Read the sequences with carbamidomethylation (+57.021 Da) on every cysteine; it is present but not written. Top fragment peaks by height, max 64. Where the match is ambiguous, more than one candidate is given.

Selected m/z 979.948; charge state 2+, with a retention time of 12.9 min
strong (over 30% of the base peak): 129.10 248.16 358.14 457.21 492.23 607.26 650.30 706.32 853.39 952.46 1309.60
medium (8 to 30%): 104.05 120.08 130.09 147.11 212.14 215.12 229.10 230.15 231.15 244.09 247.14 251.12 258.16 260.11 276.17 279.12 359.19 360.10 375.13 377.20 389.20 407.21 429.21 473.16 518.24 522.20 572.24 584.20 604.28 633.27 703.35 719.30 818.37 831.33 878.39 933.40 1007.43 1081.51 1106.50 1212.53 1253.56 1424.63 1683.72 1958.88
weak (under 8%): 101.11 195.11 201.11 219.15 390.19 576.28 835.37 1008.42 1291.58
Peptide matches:
1. KFMQDPMEVFVDDETK 0.99
Mods: none
Molecular formula: C86H131N19O29S2
Monoisotopic mass: 1957.8802 Da
Backbone bonds with an ion: 14 of 15
Order not shown by the fragments: K1-F2
Fragment matches: 101.11 -> a1 | 104.05 -> imm(M) | 120.08 -> imm(F) | 129.10 -> y1-H2O | 130.09 -> y1-NH3 | 147.11 -> y1 | 201.11 -> int(PM-CO) | 219.15 -> int(VF-CO) | 229.10 -> int(PM) | 230.15 -> y2-H2O | 244.09 -> int(QD) | 247.14 -> int(VF) | 248.16 -> y2 | 251.12 -> int(FM-CO) | 258.16 -> b2-H2O | 260.11 -> int(MQ) | 276.17 -> b2 | 279.12 -> int(FM) | 358.14 -> int(PME) | 359.19 -> y3-H2O | 360.10 -> int(DDE) | 375.13 -> int(MQD) | 377.20 -> y3 | 389.20 -> b3-H2O | 407.21 -> b3 | 457.21 -> int(PMEV) | 492.23 -> y4 | 518.24 -> b4-NH3 | 522.20 -> int(FMQD) | 604.28 -> int(PMEVF) | 607.26 -> y5 | 633.27 -> b5-NH3 | 650.30 -> b5 | 703.35 -> int(PMEVFV) | 706.32 -> y6 | 853.39 -> y7 | 878.39 -> b7 | 952.46 -> y8 | 1007.43 -> b8 | 1081.51 -> y9 | 1106.50 -> b9 | 1212.53 -> y10 | 1253.56 -> b10 | 1291.58 -> y11-H2O | 1309.60 -> y11 | 1424.63 -> y12 | 1683.72 -> y14 | 1958.88 -> precursor

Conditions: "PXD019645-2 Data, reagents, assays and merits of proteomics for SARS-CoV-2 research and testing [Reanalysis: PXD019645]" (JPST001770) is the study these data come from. Digested with trypsin. Mass spectrometer used: Orbitrap Fusion Lumos.